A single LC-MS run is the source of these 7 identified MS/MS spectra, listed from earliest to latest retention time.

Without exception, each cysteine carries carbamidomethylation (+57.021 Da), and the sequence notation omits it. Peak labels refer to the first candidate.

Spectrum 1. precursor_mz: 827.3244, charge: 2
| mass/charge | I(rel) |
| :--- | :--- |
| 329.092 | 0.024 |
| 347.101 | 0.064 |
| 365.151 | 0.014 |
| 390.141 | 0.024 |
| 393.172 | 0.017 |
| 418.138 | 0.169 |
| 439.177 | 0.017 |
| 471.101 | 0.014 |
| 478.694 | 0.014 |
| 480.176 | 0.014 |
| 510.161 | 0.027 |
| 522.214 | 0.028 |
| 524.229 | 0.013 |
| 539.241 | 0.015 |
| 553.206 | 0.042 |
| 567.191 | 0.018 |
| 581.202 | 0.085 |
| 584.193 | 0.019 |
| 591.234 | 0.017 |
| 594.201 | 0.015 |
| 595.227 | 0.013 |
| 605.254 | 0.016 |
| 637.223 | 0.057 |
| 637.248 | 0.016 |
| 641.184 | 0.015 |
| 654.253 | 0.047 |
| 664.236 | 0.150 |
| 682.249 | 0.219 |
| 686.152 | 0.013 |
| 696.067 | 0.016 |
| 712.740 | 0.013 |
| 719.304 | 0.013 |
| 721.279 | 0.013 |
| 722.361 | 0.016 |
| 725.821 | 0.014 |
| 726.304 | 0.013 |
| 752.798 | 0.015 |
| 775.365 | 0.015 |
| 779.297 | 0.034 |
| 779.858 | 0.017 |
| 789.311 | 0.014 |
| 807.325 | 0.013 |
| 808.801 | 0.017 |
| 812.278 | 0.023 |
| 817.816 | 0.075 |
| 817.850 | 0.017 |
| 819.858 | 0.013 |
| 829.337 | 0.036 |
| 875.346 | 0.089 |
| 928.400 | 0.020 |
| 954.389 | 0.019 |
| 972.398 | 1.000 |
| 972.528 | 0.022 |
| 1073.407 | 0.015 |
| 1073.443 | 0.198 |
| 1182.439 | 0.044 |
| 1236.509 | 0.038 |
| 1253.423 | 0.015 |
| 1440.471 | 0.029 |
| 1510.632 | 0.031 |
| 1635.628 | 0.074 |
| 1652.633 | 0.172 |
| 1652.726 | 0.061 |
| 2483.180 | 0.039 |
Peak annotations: b3-H2O = 329.092 | b3 = 347.101 | a4 = 390.141 | b4 = 418.138 | a5 = 553.206 | b5 = 581.202 | a6 = 654.253 | b6-H2O = 664.236 | b6 = 682.249 | y5 = 721.279 | b7 = 779.297 | y7 = 875.346 | y8-H2O = 954.389 | y8 = 972.398 | y9 = 1073.443 | y10 = 1236.509
Top candidate: CADAYTPPGECCPR
ID confidence: 90%
Formula: C66H100N20O24S3 | Calculated mass: 1652.6381 Da | Precursor error: -2.4 ppm | Protein match: Kielin/chordin-like protein (LOC109109422, A0A9Q9XD04)

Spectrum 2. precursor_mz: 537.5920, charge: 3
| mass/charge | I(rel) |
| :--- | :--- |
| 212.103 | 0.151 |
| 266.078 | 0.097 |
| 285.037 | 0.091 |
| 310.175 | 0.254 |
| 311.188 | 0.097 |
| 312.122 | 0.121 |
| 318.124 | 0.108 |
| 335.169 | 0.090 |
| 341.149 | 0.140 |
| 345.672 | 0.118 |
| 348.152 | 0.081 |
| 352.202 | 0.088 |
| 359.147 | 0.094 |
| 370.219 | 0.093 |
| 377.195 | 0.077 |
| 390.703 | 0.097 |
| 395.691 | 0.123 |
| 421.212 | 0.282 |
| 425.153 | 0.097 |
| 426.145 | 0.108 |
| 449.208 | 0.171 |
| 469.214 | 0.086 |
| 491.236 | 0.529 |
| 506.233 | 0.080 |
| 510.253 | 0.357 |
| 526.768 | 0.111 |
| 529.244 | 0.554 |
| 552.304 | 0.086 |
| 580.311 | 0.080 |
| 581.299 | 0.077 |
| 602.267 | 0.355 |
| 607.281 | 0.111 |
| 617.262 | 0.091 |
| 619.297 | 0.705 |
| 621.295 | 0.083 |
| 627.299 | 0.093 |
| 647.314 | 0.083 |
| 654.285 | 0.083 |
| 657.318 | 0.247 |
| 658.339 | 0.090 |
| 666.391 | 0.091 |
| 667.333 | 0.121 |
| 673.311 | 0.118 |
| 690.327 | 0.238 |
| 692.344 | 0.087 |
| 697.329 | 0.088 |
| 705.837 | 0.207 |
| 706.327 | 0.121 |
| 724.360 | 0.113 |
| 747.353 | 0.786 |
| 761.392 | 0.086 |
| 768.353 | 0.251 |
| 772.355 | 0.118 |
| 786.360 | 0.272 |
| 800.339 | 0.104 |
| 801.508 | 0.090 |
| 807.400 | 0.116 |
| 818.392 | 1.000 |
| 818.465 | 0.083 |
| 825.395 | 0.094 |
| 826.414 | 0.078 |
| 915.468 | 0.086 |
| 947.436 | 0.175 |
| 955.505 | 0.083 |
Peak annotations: y2 = 310.175 | int(EFA) = 348.152 | b4-H2O = 421.212 | y4 = 510.253 | b5 = 552.304 | y5 = 657.318 | b6 = 667.333 | y12-NH3(2+) = 697.329 | y12(2+) = 705.837 | b7 = 724.360 | y6-H2O = 768.353 | y6 = 786.360 | b8-H2O = 807.400 | b8 = 825.395
Top candidate: SLTHLDGTEFAEYK
ID confidence: 99%
Formula: C72H107N17O25 | Calculated mass: 1609.7624 Da | Precursor error: -5.1 ppm | Protein match: Apolipoprotein A-Ib (LOC109093190, A0A8C1JCT3)

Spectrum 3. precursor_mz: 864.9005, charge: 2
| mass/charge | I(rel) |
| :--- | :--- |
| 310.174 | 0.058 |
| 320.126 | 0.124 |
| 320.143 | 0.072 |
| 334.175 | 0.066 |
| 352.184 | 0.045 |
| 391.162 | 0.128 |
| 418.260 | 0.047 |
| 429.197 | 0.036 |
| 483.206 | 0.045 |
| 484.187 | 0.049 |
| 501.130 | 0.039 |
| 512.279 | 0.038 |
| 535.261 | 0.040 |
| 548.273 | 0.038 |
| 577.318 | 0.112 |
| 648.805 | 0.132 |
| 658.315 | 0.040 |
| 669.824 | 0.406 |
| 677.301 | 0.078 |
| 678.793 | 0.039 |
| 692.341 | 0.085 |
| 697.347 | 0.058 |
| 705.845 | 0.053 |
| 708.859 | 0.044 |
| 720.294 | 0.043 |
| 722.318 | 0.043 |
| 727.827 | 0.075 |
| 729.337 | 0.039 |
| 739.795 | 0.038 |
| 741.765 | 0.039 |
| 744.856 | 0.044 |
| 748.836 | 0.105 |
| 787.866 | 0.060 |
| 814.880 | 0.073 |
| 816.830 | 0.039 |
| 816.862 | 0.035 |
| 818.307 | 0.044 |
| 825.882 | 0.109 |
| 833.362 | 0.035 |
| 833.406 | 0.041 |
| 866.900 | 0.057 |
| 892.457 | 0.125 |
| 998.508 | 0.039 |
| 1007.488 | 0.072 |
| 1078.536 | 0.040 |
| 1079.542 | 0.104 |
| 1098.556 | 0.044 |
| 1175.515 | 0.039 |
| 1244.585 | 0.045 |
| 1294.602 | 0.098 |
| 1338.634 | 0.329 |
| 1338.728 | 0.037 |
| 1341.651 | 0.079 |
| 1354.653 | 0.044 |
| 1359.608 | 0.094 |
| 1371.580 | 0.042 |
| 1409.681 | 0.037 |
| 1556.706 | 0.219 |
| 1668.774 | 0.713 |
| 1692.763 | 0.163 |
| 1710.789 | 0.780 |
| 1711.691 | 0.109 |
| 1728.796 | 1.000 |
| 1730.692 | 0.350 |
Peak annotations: b3 = 320.126 | b4 = 391.162 | y5 = 577.318 | b7-CH4SO = 658.315 | y12(2+) = 669.824 | y6 = 692.341 | b7 = 722.318 | y8 = 892.457 | y9 = 1007.488 | y10 = 1078.536 | b12-CH4SO = 1175.515 | y12 = 1338.634 | y13 = 1409.681 | y14 = 1556.706 | p = 1728.796
Top candidate: TAM[Oxidation]APYADSLDSETLK
ID confidence: 99%
Formula: C73H117N17O29S | Calculated mass: 1727.7924 Da | Precursor error: -3.4 ppm

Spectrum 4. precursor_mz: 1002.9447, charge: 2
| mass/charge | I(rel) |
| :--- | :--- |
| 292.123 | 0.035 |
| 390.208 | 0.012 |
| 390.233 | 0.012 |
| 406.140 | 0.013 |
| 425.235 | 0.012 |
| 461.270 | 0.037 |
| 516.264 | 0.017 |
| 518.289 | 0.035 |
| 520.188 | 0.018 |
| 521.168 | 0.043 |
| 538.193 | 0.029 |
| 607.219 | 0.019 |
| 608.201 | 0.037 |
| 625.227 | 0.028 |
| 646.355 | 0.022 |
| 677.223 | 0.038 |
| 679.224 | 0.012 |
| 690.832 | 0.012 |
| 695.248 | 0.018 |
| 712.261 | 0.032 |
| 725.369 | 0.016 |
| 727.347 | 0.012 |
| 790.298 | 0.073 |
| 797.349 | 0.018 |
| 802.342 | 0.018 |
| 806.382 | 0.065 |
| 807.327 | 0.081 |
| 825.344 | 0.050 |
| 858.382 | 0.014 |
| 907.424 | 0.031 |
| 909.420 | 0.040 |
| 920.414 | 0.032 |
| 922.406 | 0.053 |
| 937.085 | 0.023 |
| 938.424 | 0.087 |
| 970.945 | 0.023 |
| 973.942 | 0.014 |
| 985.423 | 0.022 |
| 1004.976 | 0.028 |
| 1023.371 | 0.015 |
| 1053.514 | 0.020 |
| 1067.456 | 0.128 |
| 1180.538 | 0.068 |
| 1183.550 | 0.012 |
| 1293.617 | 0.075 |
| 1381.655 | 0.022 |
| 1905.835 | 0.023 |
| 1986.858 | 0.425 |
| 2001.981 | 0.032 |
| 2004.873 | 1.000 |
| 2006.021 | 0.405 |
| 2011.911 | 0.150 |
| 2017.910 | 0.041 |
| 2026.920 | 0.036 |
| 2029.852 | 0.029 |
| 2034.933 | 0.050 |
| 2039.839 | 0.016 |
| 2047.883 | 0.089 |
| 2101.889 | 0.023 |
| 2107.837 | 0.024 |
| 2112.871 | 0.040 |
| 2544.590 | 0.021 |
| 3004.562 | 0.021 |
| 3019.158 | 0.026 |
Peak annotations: y4 = 390.233 | b3-NH3 = 406.140 | y5 = 461.270 | y6 = 518.289 | b4-H2O = 520.188 | b4-NH3 = 521.168 | b4 = 538.193 | b5-H2O = 607.219 | b5-NH3 = 608.201 | b5 = 625.227 | y7 = 646.355 | y13(2+) = 690.832 | b6 = 712.261 | a7 = 797.349 | y8 = 806.382 | b7-H2O = 807.327 | b7 = 825.344 | y9 = 907.424 | b8-H2O = 920.414 | b8 = 938.424 | y10 = 1067.456 | y11 = 1180.538 | y12 = 1293.617 | p = 2004.873
Top candidate: QYMDSSLICTCQGASGVK
ID confidence: 99%
Formula: C81H133N23O30S3 | Calculated mass: 2003.8751 Da | Precursor error: -0.1 ppm

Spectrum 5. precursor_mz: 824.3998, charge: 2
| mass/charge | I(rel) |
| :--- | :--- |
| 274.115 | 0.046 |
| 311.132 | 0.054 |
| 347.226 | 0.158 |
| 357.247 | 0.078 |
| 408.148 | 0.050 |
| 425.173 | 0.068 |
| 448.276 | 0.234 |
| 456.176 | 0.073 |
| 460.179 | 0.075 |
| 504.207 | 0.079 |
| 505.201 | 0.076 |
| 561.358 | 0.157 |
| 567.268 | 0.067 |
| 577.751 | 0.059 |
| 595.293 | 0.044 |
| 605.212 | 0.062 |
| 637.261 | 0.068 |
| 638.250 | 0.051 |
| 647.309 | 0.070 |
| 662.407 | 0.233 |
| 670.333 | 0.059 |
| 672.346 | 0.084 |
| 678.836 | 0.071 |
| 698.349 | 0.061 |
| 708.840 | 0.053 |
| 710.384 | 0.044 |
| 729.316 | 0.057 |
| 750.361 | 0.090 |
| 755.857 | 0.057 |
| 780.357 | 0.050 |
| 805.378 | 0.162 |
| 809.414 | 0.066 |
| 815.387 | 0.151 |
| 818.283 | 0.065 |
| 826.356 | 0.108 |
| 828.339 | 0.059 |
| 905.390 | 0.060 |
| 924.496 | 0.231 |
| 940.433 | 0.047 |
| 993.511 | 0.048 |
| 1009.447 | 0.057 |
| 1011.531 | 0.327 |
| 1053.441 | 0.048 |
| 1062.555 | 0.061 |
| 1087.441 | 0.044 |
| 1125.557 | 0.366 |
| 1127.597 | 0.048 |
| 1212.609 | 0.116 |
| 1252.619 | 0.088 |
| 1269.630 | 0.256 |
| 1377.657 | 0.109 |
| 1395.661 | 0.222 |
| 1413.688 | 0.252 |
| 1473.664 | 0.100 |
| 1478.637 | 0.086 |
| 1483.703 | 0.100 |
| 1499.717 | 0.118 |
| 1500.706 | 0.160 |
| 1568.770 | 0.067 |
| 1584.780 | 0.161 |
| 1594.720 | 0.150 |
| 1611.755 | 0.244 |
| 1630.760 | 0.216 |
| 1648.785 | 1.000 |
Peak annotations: b3-H2O = 274.115 | y3 = 347.226 | y4 = 448.276 | b6-H2O = 505.201 | y5 = 561.358 | b7 = 637.261 | y6 = 662.407 | y13-NH3(2+) = 670.333 | y13(2+) = 678.836 | y14-H2O(2+) = 698.349 | p-H2O(2+) = 815.387 | y8 = 924.496 | y9-H2O = 993.511 | y9 = 1011.531 | b11 = 1087.441 | y10 = 1125.557 | y11 = 1212.609 | y12-NH3 = 1252.619 | y12 = 1269.630 | y14-H2O = 1395.661 | y14 = 1413.688 | y15-NH3 = 1483.703 | y15 = 1500.706
Top candidate: FSGSGSNSDFTLTISK
ID confidence: 99%
Formula: C71H110N18O27 | Calculated mass: 1646.7788 Da | Precursor error: +3.8 ppm | Protein match: Uncharacterized protein (A0A8C1BQ76)

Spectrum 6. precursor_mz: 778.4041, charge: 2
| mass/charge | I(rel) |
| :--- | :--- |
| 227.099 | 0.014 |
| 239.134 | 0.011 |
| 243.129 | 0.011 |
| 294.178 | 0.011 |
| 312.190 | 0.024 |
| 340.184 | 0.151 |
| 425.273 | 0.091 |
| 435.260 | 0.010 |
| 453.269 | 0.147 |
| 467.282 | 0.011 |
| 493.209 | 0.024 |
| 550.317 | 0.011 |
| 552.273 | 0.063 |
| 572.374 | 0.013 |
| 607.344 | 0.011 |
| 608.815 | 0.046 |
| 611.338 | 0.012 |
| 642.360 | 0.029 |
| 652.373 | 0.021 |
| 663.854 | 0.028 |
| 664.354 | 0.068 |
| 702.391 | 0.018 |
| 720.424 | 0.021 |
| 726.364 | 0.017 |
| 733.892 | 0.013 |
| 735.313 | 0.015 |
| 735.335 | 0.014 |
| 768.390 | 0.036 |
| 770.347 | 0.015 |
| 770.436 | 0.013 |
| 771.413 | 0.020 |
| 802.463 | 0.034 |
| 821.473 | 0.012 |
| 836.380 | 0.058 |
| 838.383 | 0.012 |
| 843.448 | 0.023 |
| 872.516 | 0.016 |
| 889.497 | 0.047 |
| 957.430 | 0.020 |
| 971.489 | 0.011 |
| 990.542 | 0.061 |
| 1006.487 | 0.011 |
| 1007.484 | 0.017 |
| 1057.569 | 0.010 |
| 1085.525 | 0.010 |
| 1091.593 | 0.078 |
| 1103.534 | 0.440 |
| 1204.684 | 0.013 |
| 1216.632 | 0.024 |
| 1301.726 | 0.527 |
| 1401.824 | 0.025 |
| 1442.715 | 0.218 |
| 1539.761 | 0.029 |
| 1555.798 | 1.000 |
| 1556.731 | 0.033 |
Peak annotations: a3 = 312.190 | b3 = 340.184 | a4 = 425.273 | b4-H2O = 435.260 | b4 = 453.269 | y4 = 493.209 | b5 = 550.317 | y10(2+) = 552.273 | b6 = 607.344 | y11(2+) = 608.815 | int(PGITLE) = 611.338 | b7 = 720.424 | y6 = 735.335 | b8 = 821.473 | y7 = 836.380 | y9 = 1006.487 | y10-H2O = 1085.525 | y10 = 1103.534 | y11 = 1216.632 | y13 = 1442.715 | p = 1555.798
Top candidate: LPELPGITLEDCAK
ID confidence: 99%
Formula: C68H114N16O23S | Calculated mass: 1554.7963 Da | Precursor error: -1.7 ppm

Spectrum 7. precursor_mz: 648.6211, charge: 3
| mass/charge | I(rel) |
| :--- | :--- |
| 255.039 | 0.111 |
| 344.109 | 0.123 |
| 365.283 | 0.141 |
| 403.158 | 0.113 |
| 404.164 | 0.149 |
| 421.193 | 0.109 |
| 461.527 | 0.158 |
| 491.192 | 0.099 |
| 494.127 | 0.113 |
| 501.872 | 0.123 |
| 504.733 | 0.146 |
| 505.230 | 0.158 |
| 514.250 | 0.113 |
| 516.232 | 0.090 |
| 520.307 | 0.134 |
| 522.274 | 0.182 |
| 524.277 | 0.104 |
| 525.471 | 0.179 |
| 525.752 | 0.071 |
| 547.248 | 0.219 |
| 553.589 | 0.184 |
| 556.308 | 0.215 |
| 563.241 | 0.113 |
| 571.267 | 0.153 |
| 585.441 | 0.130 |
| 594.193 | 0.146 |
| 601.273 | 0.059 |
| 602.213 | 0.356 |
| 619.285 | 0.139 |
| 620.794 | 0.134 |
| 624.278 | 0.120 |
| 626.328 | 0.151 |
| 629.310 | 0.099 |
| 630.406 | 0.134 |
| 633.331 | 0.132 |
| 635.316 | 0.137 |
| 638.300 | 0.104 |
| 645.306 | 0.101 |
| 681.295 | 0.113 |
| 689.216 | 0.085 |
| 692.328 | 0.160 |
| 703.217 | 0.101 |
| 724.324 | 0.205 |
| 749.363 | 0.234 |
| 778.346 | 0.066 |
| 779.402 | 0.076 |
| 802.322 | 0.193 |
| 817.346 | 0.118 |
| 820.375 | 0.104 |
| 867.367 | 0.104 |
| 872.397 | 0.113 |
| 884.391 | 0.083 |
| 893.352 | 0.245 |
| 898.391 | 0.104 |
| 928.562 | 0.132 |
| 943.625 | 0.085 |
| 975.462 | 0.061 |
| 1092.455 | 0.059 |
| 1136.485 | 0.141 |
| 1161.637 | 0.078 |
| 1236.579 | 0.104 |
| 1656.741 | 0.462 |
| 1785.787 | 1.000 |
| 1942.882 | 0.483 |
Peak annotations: int(CIF) = 421.193 | int(DPMF) = 491.192 | y8(2+) = 504.733 | y8(2+) M+1 = 505.230 | y4 = 522.274 | y5-H2O = 619.285 | y11(2+) = 692.328 | y6 = 724.324 | y13-NH3(2+) = 820.375 | y14-H2O(2+) = 884.391 | y10 = 1236.579 | y13 = 1656.741 | y14 = 1785.787
Top candidate: SAECIFLDHFSDPMFK
ID confidence: 90%
Formula: C88H126N20O26S2 | Calculated mass: 1942.8594 Da | Precursor error: -9.2 ppm

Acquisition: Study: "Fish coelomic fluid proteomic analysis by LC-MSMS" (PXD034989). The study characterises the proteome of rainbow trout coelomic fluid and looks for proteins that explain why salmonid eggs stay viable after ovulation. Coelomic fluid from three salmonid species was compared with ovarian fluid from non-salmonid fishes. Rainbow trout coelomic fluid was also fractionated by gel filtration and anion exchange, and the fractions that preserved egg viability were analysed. The protease used was trypsin. Instrument of acquisition: timsTOF Pro.